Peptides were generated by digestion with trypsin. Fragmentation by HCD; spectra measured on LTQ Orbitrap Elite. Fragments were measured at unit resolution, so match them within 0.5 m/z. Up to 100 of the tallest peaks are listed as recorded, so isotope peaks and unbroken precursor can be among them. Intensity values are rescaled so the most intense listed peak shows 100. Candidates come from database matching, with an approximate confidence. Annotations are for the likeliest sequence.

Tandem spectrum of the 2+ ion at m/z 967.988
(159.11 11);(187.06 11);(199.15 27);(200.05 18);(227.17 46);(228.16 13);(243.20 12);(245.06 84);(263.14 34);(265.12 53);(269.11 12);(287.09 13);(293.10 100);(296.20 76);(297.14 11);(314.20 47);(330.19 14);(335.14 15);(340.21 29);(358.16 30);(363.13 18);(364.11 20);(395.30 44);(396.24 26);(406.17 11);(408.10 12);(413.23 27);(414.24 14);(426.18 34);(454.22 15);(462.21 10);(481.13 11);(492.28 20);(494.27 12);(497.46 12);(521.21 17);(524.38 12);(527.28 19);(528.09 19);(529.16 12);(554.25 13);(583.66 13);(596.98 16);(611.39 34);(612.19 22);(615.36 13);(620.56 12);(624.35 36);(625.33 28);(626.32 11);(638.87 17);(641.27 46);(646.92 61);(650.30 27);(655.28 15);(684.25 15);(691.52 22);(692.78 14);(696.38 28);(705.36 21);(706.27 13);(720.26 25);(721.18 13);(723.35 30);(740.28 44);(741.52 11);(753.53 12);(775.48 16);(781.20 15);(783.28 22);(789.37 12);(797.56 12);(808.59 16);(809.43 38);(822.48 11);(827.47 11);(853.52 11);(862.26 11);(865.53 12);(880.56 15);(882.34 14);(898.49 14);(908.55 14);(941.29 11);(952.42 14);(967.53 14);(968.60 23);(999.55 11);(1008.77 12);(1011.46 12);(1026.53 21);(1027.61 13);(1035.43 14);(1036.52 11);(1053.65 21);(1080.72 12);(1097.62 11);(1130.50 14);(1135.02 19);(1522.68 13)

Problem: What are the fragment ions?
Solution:
y2 263.14
y3 426.18
y5 554.25
y7 696.38
y8 783.28
y9 882.34
y15 1522.68
b2 227.17
b3 314.20
b4 413.23
b6 624.35
b10 1053.65
y2-H2O 245.06
b3-H2O 296.20
b4-H2O 395.30
b5-H2O 492.28
b8-NH3 809.43
a2 199.15

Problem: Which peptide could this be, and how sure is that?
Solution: LLSVPNTTNLVSAAGAYED, probability 0.99

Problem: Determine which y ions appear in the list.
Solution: y2, y3, y5, y7, y8, y9 and y15.

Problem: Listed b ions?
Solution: b2, b3, b4, b6 and b10.